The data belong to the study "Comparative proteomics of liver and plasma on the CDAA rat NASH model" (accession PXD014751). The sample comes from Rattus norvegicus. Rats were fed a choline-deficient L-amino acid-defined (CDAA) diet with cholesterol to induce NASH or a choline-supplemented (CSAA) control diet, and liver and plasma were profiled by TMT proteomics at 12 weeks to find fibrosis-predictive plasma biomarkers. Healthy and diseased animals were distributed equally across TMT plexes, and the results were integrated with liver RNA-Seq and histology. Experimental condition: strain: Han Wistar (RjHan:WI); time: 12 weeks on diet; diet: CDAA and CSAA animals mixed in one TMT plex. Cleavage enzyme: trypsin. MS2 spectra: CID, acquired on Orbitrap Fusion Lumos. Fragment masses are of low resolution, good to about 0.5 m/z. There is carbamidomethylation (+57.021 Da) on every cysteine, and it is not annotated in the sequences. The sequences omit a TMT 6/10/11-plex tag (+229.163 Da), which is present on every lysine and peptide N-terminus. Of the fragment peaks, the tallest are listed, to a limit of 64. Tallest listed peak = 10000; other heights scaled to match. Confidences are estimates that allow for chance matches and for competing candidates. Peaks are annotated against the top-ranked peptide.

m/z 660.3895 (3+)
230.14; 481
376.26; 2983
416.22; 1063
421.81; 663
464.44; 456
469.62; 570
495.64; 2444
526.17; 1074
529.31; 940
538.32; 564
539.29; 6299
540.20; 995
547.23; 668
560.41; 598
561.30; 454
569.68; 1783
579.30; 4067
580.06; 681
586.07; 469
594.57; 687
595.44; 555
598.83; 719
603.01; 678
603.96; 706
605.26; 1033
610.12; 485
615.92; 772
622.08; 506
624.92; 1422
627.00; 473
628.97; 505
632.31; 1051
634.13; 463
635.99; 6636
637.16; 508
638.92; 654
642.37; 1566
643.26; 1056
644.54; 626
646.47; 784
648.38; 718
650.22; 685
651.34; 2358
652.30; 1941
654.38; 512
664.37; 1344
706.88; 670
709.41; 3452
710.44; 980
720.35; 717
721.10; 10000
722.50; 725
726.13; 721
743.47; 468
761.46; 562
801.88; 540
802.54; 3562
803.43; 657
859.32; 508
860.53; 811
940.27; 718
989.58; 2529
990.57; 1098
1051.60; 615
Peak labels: 376.26 y1 +K | 539.29 y2 +Y | 709.41 y4 +GI | 560.41 y8^2 | 761.46 b5 | 860.53 b6 +V | 989.58 b7 +E | 579.30 b9^2 +PA | 635.99 b10^2 +L | 664.37 b11^2 +G | 721.10 b12^2 +I | 802.54 b13^2 +Y | 743.47 b5-H2O | 495.64 y7^2 or b7^2 | 540.20 y2 13C | 710.44 y4 13C
Proposed peptide: SFPLSVEPALGIYK
Estimated probability: 99%
Modifications: only the fixed ones | Molecular formula: C89[13C]8H153N17[15N]2O24 | Calculated mass: 1978.1545 Da | Mass error: -3.9 ppm | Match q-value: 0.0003 | Termini: one end was not made by the enzyme